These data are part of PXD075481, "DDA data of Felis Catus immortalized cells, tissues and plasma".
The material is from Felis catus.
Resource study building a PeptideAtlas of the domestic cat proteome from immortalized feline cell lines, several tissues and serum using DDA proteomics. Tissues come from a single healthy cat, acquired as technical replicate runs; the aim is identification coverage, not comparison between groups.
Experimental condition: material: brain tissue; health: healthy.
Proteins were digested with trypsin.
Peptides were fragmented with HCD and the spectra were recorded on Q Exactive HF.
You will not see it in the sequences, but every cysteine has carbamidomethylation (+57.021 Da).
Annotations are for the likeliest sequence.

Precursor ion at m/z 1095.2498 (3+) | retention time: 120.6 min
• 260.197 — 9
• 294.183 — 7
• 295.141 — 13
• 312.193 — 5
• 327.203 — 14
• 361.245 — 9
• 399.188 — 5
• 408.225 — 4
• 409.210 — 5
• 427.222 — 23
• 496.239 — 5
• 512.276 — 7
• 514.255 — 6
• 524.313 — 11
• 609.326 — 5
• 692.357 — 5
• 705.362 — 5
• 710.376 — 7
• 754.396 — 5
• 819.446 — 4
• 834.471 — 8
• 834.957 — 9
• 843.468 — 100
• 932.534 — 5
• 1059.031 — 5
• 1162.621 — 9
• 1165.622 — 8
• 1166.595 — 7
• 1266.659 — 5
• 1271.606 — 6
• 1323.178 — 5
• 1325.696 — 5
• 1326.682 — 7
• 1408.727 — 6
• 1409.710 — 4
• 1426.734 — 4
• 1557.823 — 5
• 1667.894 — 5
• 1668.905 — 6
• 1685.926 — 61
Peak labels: 260.197 (y2) | 294.183 (int PTL-H2O) | 312.193 (int PTL) | 327.203 (b3) | 361.245 (y3) | 427.222 (int PTLD) | 514.255 (int PTLDS) | 524.313 (y4) | 754.396 (y6) | 834.957 (y15-NH3(2+)) | 843.468 (y15(2+)) | 1323.178 (y23(2+)) | 1668.905 (y15-NH3) | 1685.926 (y15)
Rank 1: IVNPTLDSLTLEWDPPSRPNGILTEYTLK at M+1 (confidence 0.90)
Mods: none
Formula: C149H236N36O47
Calculated mass: 3281.7184 Da
Intensity explained: 64%
Order taken from the database: I1-N3, P4-L6, D7-D14, P15-L23, T24-E25, L28-K29